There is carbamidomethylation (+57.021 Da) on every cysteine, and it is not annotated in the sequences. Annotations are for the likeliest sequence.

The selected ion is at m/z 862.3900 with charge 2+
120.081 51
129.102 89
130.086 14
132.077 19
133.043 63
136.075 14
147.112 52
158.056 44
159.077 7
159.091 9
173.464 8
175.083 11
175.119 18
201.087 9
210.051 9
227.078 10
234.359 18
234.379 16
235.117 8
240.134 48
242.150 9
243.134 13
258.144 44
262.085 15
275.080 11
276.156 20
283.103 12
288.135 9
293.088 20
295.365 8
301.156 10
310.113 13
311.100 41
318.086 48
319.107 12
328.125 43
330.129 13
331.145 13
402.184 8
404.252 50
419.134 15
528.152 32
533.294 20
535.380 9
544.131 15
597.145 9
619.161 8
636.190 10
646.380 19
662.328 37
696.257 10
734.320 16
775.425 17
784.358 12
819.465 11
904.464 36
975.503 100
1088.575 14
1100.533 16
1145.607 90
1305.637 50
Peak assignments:
* 147.112 = y1 +K
* 276.156 = y2 +E
* 404.252 = y3 +K
* 533.294 = y4 +E
* 646.380 = y5 +L
* 775.425 = y6 +E
* 904.464 = y7 +E
* 975.503 = y8 +A
* 1088.575 = y9 +L
* 1145.607 = y10 +G
* 1305.637 = y11 +C
* 158.056 = b1 +(+43.01)-N
* 318.086 = b2 +C
* 419.134 = b3 +T
* 636.190 = b5 +CG
* 129.102 = y1-H2O
* 130.086 = y1-NH3
* 258.144 = y2-H2O
* 619.161 = b5-NH3
* 201.087 = int AE
* 242.150 = int GLA
* 243.134 = int EL
* 262.085 = int CT
* 319.107 = int TCG
* 330.129 = int AEE
* 331.145 = int CGL
* 402.184 = int CGLA
* 133.043 = imm. C(cam)
Proposed sequence: (+43.01)-NCTCGLAEELEKEK
Match probability: 0.90
Modifications: carbamylation on the N-terminus | Formula: C68H114N20O28S2 | Monoisotopic mass: 1722.7553 Da | Precursor mass error: +5.9 ppm | Share of listed intensity explained: 61% | Backbone bonds with an ion: 13 of 13 | Protein match: Anamorsin (CIAPIN1, Q6FI81) | Organism: Homo sapiens | Neutral mass: 1722.765 Da | Stretches of unproven order: none

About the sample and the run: Sample species: Homo sapiens. Cleavage enzyme: trypsin. Fragmentation method: HCD.